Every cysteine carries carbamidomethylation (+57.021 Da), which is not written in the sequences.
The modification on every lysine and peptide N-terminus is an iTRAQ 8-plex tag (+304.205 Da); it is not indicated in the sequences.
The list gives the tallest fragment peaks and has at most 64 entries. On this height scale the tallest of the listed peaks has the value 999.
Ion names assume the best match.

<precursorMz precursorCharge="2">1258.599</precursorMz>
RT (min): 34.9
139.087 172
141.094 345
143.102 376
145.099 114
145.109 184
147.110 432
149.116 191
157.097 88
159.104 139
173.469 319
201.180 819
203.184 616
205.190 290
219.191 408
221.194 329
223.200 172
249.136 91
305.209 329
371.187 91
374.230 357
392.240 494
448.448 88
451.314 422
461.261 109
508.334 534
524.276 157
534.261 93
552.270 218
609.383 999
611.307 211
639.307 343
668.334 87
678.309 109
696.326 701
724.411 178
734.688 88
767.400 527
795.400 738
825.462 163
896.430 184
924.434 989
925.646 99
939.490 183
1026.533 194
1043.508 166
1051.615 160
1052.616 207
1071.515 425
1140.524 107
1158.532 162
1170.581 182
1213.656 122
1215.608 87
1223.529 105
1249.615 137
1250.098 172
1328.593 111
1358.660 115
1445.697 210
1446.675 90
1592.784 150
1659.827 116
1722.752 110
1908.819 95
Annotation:
y1	451.314
y2	508.334
y3	609.383
y4	724.411
y5	825.462
y6	939.490
y7	1026.533
y9	1170.581
y11	1358.660
y12	1445.697
y13	1592.784
b1	392.240
b2	552.270
b3	639.307
b4	696.326
b5	795.400
b6	924.434
b7	1071.515
b8	1158.532
b2-18	534.261
b4-18	678.309
b8-18	1140.524
b10-18	1328.593
a2	524.276
a3	611.307
a4	668.334
a5	767.400
a7	1043.508
prec-18^2	1249.615
prec-17^2	1250.098
int(GV)	157.097
tag ion	305.209
Peptide: SCSGVEFSTSGSSNTDTGK
Posterior probability: 0.99
Competing matches: nothing close
PTMs: only the fixed ones | Molecular formula: C88[13C]14H166N28[15N]2O41S | Monoisotopic mass: 2515.1958 Da | Matched intensity: 58% | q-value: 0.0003 | Residues whose order the peaks leave open: T9-S10, G11-S12

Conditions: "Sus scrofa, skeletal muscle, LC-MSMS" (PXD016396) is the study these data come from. Source organism: Sus scrofa domesticus. Recorded for this sample: run type: fraction series; strain: Duroc x Landrace x Large White crossbred; material: longissimus dorsi skeletal muscle; multiplexed diets: control (1.31% lysine), lysine deficiency (0.83% lysine), lysine rescue, pooled reference; fraction: 8. Protein cleavage by trypsin. Which instrument and fragmentation? Orbitrap Fusion and HCD.